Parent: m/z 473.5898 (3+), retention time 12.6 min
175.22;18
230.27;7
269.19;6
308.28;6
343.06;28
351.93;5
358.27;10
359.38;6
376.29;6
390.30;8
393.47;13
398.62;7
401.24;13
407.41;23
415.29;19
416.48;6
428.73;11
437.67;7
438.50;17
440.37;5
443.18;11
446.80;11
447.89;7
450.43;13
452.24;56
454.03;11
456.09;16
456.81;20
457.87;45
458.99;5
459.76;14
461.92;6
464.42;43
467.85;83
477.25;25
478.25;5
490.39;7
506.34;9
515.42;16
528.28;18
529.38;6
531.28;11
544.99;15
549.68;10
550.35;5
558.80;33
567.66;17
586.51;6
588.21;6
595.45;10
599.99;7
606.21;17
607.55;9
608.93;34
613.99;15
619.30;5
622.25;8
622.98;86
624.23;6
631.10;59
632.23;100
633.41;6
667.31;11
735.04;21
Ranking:
1. (+229.16)-QGLREESSQR (confidence 99%)
PTMs: a TMT 6/10/11-plex tag on the N-terminus; Chemical formula: C54[13C]4H100N19[15N]O21; Mass error: -0.1 ppm; Matched intensity: 36%; Species: Mus musculus; Observed mass: 1417.748 Da; Order taken from the database: R4-E5
Fragment matches: 175.22 (y1 +R), 390.30 (y3 +SQ), 477.25 (y4 +S), 606.21 (y5 +E), 531.28 (y9++), 358.27 (b1 +(+229.16)-Q), 415.29 (b2 +G), 528.28 (b3 +L), 407.41 (b5++ +RE), 515.42 (b7++ +ES), 558.80 (b8++ +S), 622.98 (b9++ +Q), 667.31 (b4-NH3), 613.99 (b9-H2O++), 467.85 (precursor-H2O+++), 416.48 (b2 isotope), 478.25 (y4 isotope), 529.38 (b3 isotope)

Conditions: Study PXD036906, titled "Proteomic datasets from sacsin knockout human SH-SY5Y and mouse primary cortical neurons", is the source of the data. The biological material was derived from Mus musculus. Digestion protease: trypsin. Spectra were acquired by CID fragmentation. Expect fragment mass errors of up to 0.5 m/z.